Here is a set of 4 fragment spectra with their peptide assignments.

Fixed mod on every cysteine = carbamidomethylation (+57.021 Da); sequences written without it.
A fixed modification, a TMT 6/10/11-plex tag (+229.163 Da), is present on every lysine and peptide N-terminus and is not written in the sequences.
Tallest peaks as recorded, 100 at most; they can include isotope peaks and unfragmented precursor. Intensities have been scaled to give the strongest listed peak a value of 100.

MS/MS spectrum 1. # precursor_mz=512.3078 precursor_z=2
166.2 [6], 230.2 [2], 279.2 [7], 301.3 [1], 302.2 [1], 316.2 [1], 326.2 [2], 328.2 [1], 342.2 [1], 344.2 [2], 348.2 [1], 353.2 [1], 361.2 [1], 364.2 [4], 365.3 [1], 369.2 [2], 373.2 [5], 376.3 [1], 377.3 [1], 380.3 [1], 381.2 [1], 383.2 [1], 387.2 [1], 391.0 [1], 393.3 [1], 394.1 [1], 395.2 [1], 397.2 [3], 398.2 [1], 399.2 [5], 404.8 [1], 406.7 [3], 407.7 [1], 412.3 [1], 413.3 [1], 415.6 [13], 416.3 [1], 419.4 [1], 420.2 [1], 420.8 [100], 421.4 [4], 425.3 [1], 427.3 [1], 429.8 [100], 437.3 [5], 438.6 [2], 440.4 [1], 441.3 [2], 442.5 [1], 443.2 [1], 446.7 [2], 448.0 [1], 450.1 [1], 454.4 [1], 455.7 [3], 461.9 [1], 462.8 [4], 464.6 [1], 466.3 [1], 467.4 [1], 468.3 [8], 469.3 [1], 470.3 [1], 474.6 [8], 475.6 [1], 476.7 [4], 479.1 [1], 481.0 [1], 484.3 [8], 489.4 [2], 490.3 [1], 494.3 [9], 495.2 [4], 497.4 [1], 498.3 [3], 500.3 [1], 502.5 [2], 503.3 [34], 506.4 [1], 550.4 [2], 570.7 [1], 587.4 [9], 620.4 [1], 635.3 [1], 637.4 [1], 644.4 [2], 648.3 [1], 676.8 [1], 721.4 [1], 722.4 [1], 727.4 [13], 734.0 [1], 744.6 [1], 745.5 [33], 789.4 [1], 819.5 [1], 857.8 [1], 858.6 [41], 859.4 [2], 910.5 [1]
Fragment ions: 166.2 is y1, 279.2 is y2, 437.3 is y4, 503.3 is precursor-H2O++, 550.4 is y5, 587.4 is b3, 727.4 is b5-H2O, 745.5 is b5, 858.6 is b6, 859.4 is b6 isotope
ID: MLIGTIF (95%)
Theoretical neutral mass: 1022.6037 Da
Precursor error: -2.6 ppm
Explained intensity: 29%
Neutral mass: 1022.601 Da
Cleavage: one end was not made by the enzyme
Residues whose order the peaks leave open: M1-L2, G4-T5

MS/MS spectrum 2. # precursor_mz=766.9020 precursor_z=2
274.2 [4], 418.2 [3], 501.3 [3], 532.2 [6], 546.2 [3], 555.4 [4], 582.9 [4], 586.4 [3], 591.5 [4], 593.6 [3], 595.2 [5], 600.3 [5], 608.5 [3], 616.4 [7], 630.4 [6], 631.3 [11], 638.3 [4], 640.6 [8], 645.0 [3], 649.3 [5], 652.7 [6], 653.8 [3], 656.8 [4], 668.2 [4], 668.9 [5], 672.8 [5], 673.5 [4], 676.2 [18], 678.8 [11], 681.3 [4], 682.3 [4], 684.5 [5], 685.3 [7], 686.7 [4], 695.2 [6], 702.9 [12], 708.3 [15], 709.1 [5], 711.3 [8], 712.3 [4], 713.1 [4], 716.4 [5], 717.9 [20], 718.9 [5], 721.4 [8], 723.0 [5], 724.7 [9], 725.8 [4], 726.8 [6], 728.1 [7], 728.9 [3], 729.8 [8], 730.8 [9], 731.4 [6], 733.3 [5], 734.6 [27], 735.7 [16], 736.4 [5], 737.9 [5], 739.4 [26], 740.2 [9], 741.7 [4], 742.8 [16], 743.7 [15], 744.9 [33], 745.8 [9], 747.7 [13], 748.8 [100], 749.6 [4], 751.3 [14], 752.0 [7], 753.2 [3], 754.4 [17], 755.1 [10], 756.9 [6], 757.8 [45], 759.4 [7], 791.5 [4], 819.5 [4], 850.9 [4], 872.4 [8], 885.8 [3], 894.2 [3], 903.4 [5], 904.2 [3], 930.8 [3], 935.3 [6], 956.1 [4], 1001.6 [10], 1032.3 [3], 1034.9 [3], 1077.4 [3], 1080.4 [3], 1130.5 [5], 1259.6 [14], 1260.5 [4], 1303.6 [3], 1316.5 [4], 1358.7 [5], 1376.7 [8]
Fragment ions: 274.2 is y2, 501.3 is b3, 532.2 is y4, 630.4 is b4, 757.8 is precursor-H2O++, 759.4 is b5, 872.4 is b6, 903.4 is y7, 904.2 is y7 isotope, 1001.6 is b7, 1130.5 is b8, 1259.6 is b9, 1260.5 is b9 isotope, 1358.7 is b10
ID: GTLEEIEEEVR (85%)
Theoretical neutral mass: 1531.7933 Da
Precursor error: -2.5 ppm
Explained intensity: 15%
Neutral mass: 1531.789 Da
Cleavage: one end was not made by the enzyme
Residues whose order the peaks leave open: G1-L3

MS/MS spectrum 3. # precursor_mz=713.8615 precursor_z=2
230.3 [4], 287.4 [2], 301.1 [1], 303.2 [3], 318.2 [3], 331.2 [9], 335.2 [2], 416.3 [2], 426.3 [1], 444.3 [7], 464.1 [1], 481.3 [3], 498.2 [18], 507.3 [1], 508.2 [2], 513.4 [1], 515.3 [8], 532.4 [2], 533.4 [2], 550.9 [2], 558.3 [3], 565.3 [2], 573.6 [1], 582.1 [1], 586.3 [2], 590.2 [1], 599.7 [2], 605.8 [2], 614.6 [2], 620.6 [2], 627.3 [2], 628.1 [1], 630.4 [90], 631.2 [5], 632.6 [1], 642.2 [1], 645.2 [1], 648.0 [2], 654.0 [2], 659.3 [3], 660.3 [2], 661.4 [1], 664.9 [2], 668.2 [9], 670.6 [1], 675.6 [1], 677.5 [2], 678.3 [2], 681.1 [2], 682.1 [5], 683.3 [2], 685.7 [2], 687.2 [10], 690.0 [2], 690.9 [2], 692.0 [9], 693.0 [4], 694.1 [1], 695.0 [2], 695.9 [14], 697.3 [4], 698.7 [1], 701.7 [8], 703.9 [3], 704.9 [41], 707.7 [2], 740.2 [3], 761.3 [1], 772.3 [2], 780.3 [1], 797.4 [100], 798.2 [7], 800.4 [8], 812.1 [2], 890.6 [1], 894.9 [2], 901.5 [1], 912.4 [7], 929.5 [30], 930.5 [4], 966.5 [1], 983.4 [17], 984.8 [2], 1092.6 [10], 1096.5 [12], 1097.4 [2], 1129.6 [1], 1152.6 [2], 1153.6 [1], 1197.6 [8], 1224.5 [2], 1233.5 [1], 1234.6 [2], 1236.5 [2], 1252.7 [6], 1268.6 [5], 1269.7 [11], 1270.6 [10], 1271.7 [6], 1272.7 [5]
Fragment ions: 303.2 is a1, 331.2 is b1, 444.3 is b2, 498.2 is y3, 515.3 is b3, 627.3 is y4, 630.4 is b4, 631.2 is b4 isotope, 704.9 is precursor-H2O++, 797.4 is y6, 798.2 is y6 isotope, 800.4 is b6, 912.4 is y7, 929.5 is b7, 930.5 is b7 isotope, 983.4 is y8, 1092.6 is b8, 1096.5 is y9, 1097.4 is y9 isotope, 1234.6 is b9-H2O, 1252.7 is b9
ID: TIADGLEYCR (99%)
Theoretical neutral mass: 1425.7125 Da
Precursor error: -2.8 ppm
Explained intensity: 63%
Neutral mass: 1425.708 Da
Cleavage: one end was not made by the enzyme
Residues whose order the peaks leave open: G5-L6

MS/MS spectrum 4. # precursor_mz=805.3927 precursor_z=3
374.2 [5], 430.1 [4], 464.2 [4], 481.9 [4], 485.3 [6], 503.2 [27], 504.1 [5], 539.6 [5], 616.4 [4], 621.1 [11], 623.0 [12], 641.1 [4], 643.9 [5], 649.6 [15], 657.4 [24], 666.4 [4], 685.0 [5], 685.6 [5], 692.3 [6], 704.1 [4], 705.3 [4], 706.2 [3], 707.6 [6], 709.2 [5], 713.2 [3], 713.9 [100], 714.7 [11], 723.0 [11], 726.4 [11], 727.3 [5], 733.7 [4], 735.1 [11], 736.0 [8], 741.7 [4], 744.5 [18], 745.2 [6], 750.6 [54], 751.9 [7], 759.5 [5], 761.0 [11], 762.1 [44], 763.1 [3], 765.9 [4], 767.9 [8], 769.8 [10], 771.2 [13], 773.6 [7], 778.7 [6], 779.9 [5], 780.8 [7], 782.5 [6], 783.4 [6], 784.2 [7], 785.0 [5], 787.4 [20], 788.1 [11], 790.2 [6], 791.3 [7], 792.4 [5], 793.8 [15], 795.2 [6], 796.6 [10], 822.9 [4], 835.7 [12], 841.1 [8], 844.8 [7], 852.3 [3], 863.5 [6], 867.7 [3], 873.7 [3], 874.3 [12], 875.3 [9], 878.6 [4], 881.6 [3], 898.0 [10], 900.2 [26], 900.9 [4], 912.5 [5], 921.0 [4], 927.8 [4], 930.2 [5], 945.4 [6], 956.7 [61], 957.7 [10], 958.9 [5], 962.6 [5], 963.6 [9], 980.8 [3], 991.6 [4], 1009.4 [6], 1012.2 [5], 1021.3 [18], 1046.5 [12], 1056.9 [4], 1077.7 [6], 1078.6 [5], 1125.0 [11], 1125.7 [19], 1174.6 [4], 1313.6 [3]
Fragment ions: 374.2 is y3, 430.1 is b2, 503.2 is y4, 504.1 is y4 isotope, 616.4 is y5, 649.6 is b10++, 692.3 is b4, 745.2 is y6, 762.1 is b13-H2O++, 771.2 is b13++, 835.7 is b14++, 863.5 is b6, 874.3 is y7, 900.2 is b15++, 945.4 is y8, 956.7 is b16++, 962.6 is b7, 1021.3 is b17++, 1046.5 is y9, 1077.7 is b8, 1078.6 is b8 isotope, 1125.0 is b19++, 1174.6 is y11
ID: SIYVGNVDYGATAEELEAHF (90%)
Theoretical neutral mass: 2413.1641 Da
Precursor error: -3.2 ppm
Explained intensity: 32%
Neutral mass: 2413.156 Da
Cleavage: one end was not made by the enzyme
Residues whose order the peaks leave open: S1-I2, Y3-V4, G5-N6, A18-H19

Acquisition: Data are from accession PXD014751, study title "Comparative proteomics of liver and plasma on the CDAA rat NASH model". The sample was taken from Rattus norvegicus. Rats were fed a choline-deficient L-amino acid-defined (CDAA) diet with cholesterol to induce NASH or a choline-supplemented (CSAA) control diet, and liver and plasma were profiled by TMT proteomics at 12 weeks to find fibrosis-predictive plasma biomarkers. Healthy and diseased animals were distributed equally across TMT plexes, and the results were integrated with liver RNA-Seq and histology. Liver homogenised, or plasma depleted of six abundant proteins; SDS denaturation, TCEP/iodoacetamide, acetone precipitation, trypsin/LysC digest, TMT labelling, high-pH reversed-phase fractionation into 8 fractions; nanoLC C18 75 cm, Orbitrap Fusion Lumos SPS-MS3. Conditions of this sample: strain: Han Wistar (RjHan:WI); time: 12 weeks on diet; diet: CDAA and CSAA animals mixed in one TMT plex. Peptides were generated by digestion with trypsin. Instrument: Orbitrap Fusion Lumos (fragmentation by CID). Fragment masses are of low resolution, good to about 0.5 m/z.